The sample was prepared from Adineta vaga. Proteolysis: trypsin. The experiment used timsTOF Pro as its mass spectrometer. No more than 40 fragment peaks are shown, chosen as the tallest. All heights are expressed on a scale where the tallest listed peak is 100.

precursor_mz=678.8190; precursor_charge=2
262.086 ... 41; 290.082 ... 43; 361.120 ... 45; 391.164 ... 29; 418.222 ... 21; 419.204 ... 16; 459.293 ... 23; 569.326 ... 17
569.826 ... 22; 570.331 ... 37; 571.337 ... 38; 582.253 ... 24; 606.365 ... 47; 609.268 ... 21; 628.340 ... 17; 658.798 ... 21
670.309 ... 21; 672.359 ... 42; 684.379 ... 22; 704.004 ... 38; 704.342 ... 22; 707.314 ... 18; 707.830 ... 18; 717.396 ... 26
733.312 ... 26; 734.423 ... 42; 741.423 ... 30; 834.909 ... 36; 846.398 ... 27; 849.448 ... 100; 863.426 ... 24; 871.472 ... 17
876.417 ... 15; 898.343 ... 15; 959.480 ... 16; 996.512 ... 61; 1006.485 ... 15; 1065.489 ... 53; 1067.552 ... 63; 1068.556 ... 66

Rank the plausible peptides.
C[Carbamidomethyl]EAFDQFLQAK (confident)

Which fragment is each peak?
- y7, 849.448
- y9 iso1, 1068.556
- y9, 1067.552
- y8, 996.512
- y5, 606.365
- b3, 361.120
- b2, 290.082
- y6, 734.423
- a2, 262.086
- int(FDQ), 391.164
- y6-NH3, 717.396
- y4, 459.293
- p-NH3(2+), 670.309
- b7, 898.343

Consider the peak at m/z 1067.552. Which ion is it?
The ion y9 accounts for m/z 1067.552: the last 9 residues (AFDQFLQAK), charge 1+.

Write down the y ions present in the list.
y4, y5, y6, y7, y8 and y9.